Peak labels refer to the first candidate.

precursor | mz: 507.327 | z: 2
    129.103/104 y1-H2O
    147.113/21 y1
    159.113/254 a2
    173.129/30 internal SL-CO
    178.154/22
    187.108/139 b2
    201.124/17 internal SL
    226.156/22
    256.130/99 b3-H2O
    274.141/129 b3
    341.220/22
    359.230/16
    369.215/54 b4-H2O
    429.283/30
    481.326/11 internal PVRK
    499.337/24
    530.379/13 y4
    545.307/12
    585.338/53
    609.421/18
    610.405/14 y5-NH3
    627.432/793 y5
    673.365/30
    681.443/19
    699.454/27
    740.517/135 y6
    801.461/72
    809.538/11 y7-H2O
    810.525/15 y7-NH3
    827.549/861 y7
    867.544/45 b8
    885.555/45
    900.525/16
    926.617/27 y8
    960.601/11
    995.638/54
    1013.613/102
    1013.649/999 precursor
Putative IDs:
* SVSLPVRKK	0.99
Chemical formula: C45H84N14O12
Monoisotopic mass: 1012.6393 Da
Backbone bonds with an ion: 6 of 8
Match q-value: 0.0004
Taxon: Homo sapiens
Residues whose order the peaks leave open: V6-K8

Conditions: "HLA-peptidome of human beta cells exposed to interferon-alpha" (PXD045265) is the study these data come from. Sampled organism(s): Homo sapiens. Conditions of this sample: strain: ECN90 beta-cell line; material: pancreatic beta cells; treatment: interferon-alpha; fraction: even HPLC fractions pool. Data were acquired on peptides that had not been treated with a protease. The instrument in this experiment was Q Exactive HF.